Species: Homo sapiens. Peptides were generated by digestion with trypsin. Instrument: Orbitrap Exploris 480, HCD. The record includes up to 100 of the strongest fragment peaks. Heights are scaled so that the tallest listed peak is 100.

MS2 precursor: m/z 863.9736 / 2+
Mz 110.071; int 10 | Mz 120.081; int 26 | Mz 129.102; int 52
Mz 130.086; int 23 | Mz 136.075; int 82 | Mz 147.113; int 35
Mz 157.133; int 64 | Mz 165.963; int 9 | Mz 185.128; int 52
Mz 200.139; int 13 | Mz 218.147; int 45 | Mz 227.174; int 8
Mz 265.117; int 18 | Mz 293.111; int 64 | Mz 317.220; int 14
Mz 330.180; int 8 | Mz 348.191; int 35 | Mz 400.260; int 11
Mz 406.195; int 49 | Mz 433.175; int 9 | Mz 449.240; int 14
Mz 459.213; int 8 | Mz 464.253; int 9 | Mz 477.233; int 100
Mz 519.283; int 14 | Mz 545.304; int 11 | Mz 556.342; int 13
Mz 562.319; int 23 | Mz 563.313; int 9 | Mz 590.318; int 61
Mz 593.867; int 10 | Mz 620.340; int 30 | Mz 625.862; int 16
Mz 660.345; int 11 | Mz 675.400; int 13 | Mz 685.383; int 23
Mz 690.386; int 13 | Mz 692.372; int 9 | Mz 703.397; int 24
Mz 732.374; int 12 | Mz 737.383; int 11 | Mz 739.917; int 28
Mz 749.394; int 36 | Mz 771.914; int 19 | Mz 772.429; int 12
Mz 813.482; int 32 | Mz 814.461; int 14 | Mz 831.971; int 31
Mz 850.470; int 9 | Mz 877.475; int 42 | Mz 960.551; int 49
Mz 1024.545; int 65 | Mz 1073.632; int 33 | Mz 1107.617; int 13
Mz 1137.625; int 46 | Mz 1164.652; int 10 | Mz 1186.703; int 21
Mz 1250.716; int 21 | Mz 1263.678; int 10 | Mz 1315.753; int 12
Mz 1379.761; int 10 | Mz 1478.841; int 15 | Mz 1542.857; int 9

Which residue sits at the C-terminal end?
Lysine [K].

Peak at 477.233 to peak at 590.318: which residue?
That is a gap of 113.085, so it matches leucine or isoleucine (L/I) (residue mass 113.084).

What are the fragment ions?
120.08: immonium F
129.10: y1-H2O
130.09: y1-NH3
136.08: immonium Y
147.11: y1
157.13: a2
185.13: b2
200.14: y2-H2O
218.15: y2
227.17: internal-LL
265.12: internal-YE-CO
293.11: internal-YE
317.22: y3
330.18: b3-H2O
348.19: b3
406.20: internal-IYE
433.18: internal-EGVM(+15.99)
449.24: a4
464.25: y4
477.23: b4
519.28: internal-IYEL
545.30: b9-H2O^2+
556.34: y6-CH4SO
562.32: a5
563.31: y5
590.32: b5
620.34: y6
625.86: y11^2+
685.38: b6-H2O
690.39: y12^2+
703.40: b6
739.92: y13-CH4SO^2+
749.39: y7
771.91: y13^2+
813.48: y8-CH4SO
831.97: parent-CH4SO^2+
850.47: b7
877.48: y8
960.55: b8-H2O
1024.55: y9
1073.63: y10-CH4SO
1107.62: b9
1137.63: y10
1250.72: y11
1263.68: b11
1315.75: y12-CH4SO
1379.76: y12

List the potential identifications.
AIYELLFKEGVM(+15.99)VAK - 99%

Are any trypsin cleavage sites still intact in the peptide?
1, located after K8.